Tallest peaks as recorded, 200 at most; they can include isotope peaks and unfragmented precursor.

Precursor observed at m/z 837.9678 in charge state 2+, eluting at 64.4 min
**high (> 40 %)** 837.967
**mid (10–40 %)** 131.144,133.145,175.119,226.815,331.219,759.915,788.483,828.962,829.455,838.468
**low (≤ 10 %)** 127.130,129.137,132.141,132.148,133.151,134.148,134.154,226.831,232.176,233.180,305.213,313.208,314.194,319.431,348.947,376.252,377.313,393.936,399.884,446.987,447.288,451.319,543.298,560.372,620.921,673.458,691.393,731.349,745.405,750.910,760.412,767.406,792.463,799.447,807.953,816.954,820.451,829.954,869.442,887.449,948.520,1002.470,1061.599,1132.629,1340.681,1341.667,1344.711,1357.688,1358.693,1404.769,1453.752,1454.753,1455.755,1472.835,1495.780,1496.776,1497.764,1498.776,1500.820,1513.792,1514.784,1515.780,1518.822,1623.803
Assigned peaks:
mz,ion
127.130,reporter
129.137,reporter
131.144,reporter
132.141,reporter
132.148,reporter
133.145,reporter
133.151,reporter
134.148,reporter
134.154,reporter
175.119,y1
305.213,cleaved tag
313.208,y2-H2O
314.194,y2-NH3
331.219,y2
376.252,b1
447.288,b2
543.298,y4
560.372,b3
673.458,b4
750.910,b11++
788.483,b5
828.962,p-H2O++
837.967,p++
838.468,p++ 13C
869.442,y7-H2O
887.449,y7
948.520,b6
1002.470,y8
1061.599,b7
1132.629,b8
1344.711,b10
1500.820,b11
Candidate sequences:
- (tmtpro)-AALIDC(cam)LAPDRR	confident, 99%
Modified residues: a TMTpro tag on the N-terminus and carbamidomethylation on C6; Calculated mass: 1673.9208 Da; Mass error: +0.2 ppm; Explained intensity: 68%; Bonds covered: 10 of 11; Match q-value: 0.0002; Order not shown by the fragments: P9-D10

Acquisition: Digested with trypsin. MS used: Orbitrap Fusion Lumos.